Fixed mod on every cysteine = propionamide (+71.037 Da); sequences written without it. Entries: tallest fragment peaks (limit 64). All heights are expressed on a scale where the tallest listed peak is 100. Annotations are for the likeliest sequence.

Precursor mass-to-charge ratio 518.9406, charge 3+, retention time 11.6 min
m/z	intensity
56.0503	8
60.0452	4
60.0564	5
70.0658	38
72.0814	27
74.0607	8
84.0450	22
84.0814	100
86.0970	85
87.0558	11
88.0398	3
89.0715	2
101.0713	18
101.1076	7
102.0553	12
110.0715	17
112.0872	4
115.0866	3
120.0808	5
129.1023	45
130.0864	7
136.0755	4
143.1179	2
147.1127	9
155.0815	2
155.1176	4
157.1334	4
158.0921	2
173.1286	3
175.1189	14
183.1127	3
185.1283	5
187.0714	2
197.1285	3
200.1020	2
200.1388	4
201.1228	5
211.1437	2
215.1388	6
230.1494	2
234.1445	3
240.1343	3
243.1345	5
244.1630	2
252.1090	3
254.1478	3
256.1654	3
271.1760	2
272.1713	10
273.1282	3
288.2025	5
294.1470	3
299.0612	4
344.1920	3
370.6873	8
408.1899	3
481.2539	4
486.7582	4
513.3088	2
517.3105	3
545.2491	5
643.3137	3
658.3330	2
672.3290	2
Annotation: 147.1127 y1 +K | 74.0607 y1^2 | 294.1470 y2 +M[Oxidation] | 408.1899 y3 +N | 545.2491 y4 +H | 273.1282 y4^2 | 658.3330 y5 +L | 200.1388 b2 +KA | 271.1760 b3 +A | 129.1023 y1-H2O | 130.0864 y1-NH3 | 230.1494 y2-CH4SO | 344.1920 y3-CH4SO | 481.2539 y4-CH4SO | 183.1127 b2-NH3 | 254.1478 b3-NH3 | 101.1076 a1 | 256.1654 int(AAL) | 84.0450 Imm-E-H2O | 84.0814 Imm-K-NH3 | 86.0970 Imm-L/I | 87.0558 Imm-N | 101.0713 Imm-Q | 102.0553 Imm-E | 110.0715 Imm-H
Interpretation: KAALEAQNALHNM[Oxidation]K (very strong, 99%)
Source protein: CUGBP Elav-like family member 1 (CELF1, Q92879); Neutral mass: 1553.800 Da

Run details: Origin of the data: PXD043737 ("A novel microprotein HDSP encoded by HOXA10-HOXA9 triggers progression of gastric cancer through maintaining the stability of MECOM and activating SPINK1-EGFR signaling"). The specimen is from Homo sapiens. Enzyme used for proteolysis: trypsin. The peptide ions were fragmented by HCD; the mass spectrometer was Q Exactive HF.